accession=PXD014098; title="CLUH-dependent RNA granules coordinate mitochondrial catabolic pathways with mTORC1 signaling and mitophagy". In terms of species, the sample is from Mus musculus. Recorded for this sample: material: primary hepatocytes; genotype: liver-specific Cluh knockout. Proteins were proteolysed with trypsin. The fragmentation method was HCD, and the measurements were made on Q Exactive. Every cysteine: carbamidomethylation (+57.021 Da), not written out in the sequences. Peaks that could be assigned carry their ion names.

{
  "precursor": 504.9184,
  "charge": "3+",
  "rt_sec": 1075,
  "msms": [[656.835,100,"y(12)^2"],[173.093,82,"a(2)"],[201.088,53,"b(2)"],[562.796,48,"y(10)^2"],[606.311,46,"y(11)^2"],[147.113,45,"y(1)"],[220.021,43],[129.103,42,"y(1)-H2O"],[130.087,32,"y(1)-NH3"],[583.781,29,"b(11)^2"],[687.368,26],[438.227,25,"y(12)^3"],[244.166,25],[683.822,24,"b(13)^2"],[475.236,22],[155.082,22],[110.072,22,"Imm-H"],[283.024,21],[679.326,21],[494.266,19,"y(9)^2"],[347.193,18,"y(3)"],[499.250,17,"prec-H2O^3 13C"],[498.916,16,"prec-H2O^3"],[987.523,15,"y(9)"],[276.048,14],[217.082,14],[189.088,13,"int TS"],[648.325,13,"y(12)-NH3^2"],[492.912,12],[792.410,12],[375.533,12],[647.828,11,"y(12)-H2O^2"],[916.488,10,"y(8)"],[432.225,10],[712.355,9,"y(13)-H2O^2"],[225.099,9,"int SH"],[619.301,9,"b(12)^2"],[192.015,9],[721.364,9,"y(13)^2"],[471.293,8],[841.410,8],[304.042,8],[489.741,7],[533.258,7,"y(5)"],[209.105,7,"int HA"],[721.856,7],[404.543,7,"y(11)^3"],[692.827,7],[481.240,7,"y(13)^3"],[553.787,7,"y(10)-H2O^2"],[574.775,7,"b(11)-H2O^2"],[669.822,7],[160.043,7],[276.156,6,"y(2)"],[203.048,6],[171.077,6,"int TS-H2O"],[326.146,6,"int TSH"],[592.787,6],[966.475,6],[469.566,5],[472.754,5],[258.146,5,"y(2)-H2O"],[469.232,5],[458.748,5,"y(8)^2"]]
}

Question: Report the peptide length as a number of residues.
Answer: 14 residues.

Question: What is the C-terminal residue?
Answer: Lysine, written K.

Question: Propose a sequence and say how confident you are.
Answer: AQ[+0.9840]TSHANLRADAEK (prob. 99%)